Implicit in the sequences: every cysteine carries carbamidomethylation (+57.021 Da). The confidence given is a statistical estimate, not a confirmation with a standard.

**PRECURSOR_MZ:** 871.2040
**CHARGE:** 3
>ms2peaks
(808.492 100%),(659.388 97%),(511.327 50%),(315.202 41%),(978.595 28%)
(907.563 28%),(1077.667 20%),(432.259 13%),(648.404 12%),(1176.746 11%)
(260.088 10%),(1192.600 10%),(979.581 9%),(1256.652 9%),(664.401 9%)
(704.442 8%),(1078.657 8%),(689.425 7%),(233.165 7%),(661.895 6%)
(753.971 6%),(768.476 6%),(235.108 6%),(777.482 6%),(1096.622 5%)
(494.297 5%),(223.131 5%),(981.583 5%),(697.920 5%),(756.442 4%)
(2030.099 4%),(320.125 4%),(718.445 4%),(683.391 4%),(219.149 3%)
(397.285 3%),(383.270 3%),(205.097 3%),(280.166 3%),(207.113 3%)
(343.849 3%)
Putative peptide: FIRIEPPKDLLIVVAVPSIPVPAK - high, 99%
Elemental formula: C126H211N29O30 | Calculated mass: 2610.5877 Da | Mass error: +1.0 ppm | Intensity explained: 73% | Bond coverage: 12 of 23 | Source protein: Homoserine kinase (thrB, A0A060HNB0) | Location: 181-204 | Neutral mass: 2610.590 Da | Residues the ladder does not order: F1-E5, P7-K8, P17-I19, P20-V21, P22-K24
What each peak is: 233.165 -> a2; 315.202 -> y3; 494.297 -> y5-NH3; 511.327 -> y5; 659.388 -> b5; 661.895 -> b11^2; 664.401 -> internal PPKDLL; 718.445 -> b12^2; 756.442 -> b6; 808.492 -> y8; 907.563 -> y9; 978.595 -> y10; 981.583 -> b8; 1077.667 -> y11; 1096.622 -> b9; 1176.746 -> y12

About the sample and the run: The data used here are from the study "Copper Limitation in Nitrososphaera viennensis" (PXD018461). Taxon: Nitrososphaera viennensis EN76. Sample details: strain: EN76; material: cells; treatment: copper limitation (TETA chelator); time: 13 days; extract: TRIzol protein extract. The digest was prepared with trypsin. Analysis was carried out on Q Exactive Plus. Multiply charged fragments may be listed at their singly charged m/z, since the data were charge-deconvoluted.